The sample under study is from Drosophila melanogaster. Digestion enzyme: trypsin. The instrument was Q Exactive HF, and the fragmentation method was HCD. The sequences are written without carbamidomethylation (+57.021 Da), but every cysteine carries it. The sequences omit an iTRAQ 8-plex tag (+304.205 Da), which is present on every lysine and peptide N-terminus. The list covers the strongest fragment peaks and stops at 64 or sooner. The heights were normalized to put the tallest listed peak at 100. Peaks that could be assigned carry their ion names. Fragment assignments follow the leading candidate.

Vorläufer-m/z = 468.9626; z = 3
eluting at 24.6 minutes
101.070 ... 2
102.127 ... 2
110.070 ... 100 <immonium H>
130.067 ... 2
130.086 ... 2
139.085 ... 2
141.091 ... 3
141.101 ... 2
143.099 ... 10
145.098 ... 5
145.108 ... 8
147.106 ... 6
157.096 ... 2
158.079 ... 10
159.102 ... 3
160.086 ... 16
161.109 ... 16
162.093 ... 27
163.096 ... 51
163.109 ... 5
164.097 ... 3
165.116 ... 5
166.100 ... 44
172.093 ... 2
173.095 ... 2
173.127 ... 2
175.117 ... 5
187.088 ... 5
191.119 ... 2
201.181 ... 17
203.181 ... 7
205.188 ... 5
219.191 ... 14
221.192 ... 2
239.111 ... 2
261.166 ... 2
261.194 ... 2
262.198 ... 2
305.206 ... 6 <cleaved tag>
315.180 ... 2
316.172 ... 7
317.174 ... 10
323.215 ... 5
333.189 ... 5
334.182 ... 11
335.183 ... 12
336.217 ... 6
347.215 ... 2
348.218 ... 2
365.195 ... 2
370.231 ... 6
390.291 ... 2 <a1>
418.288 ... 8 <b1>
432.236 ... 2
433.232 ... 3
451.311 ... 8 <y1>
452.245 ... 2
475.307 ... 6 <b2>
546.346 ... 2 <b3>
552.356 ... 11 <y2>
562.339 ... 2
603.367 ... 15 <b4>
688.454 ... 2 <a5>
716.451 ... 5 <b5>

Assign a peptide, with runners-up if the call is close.
IGAGIHTK (prob. 0.99)